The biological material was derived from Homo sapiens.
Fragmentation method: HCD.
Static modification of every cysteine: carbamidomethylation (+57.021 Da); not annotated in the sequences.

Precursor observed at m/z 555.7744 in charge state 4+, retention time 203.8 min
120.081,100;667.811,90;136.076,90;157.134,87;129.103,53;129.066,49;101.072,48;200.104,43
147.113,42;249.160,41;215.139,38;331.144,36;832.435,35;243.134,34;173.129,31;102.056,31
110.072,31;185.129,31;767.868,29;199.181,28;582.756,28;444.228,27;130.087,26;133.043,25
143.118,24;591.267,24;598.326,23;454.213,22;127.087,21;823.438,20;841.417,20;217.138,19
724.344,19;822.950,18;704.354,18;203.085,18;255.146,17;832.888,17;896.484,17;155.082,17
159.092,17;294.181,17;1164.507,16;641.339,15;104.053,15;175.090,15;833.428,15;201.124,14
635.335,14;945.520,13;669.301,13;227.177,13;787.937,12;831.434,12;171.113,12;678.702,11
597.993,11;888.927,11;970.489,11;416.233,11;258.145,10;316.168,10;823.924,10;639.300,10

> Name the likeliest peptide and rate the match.
GAAMIIESLGLCYHLHCFK
Match confidence: 0.99

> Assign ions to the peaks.
101.072 = a2+ | 102.056 = imm(E) | 104.053 = imm(M) | 110.072 = imm(H) | 120.081 = imm(F) | 129.066 = b2+ | 129.103 = y1-H2O+ | 130.087 = y1-NH3+ | 133.043 = imm(C(cam)) | 136.076 = imm(Y) | 143.118 = internal-LG-CO | 147.113 = y1+ | 171.113 = internal-LG | 173.129 = internal-SL-CO | 175.090 = internal-AM-CO | 199.181 = internal-II-CO | 200.104 = b3+ | 201.124 = internal-SL | 203.085 = internal-AM | 215.139 = internal-IE-CO | 227.177 = internal-II | 243.134 = internal-IE | 258.145 = internal-SLG | 294.181 = y2+ | 316.168 = internal-AMI | 331.144 = b4+ | 416.233 = a5+ | 444.228 = b5+ | 454.213 = y3+ | 582.756 = y8++ | 591.267 = y4+ | 639.300 = y9++ | 667.811 = y10++ | 704.354 = y5+ | 724.344 = y11++ | 767.868 = y12++ | 841.417 = y6+ | 888.927 = y14++ | 1164.507 = y8+

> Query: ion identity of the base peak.
m/z 120.081 is due to imm(F), that is, the immonium ion of phenylalanine.

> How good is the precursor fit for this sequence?
With a calculated m/z of 555.7745, the error comes to -0.2 ppm.

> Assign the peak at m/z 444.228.
That peak, m/z 444.228, is b5+: the first 5 residues (GAAMI), charge 1+.

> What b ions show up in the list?
b2, b3, b4 and b5.